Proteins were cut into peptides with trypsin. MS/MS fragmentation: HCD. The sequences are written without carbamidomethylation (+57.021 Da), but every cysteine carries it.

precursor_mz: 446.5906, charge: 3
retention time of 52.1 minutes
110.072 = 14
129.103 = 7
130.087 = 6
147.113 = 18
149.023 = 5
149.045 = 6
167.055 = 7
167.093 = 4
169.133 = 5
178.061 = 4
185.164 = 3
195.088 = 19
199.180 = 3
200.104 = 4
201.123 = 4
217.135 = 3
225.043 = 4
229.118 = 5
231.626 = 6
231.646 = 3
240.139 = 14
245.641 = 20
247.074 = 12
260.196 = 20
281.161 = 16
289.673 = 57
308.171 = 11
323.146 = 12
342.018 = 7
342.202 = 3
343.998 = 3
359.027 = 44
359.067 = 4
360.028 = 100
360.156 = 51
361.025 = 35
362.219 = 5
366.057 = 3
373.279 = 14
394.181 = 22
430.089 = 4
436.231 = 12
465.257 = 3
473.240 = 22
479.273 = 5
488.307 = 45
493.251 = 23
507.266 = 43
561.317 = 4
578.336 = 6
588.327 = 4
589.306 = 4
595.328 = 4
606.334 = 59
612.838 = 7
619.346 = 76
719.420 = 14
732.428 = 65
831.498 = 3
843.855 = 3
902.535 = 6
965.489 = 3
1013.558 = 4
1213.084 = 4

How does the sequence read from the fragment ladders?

Precursor neutral mass is 1336.750 Da (m/z 446.5906, charge state 3+).

The y series goes from the C-terminus, and its starting value is water plus a proton (19.018):
y1 147.113: +128.095 = K
y2 260.196: +113.083 = L/I
y3 373.279: +113.083 = L/I
y4 488.307: +115.028 = D
y5 619.346: +131.039 = M
y6 732.428: +113.082 = L/I
y7 831.498: +99.070 = V
y8 902.535: +71.037 = A
Subtracting the last y ion from MH+: 435.22 = an unassigned stretch

Stepping through the b ions from the N-terminus, beginning from a proton (1.007):
b 308.171: +307.164 = an unassigned stretch
b 436.231: +128.060 = Q
b 507.266: +71.035 = A
b 606.334: +99.068 = V
b 719.420: +113.086 = L/I
b 965.489: +246.069 = possibly D + M
The last b ion falls 354.26 short of MH+ minus water, which corresponds to an unassigned stretch

Putting the steps together: [gap 307.164]QAVLMDLLK. This is not a full sequence. Leu and Ile weigh the same, so both are written L.

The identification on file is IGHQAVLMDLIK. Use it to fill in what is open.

The gap of 307.164 is IGH, calculated 307.164.
Peptide mass: 1336.754 Da (calculated).

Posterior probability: 99%
Identified fragments:
147.113  y1
260.196  y2
373.279  y3
488.307  y4
619.346  y5
732.428  y6
831.498  y7
902.535  y8
612.838  y11 2+
308.171  b3
436.231  b4
507.266  b5
606.334  b6
719.420  b7
965.489  b9
129.103  y1-H2O
130.087  y1-NH3
1013.558  y9-NH3
588.327  b6-H2O
589.306  b6-NH3
479.273  a5
578.336  a6
167.093  int GH-CO
195.088  int GH
200.104  int QA
201.123  int DL-CO
229.118  int DL
247.074  int MD
323.146  int GHQ
342.202  int DLI
360.156  int LMD
394.181  int GHQA
473.240  int LMDL
110.072  imm H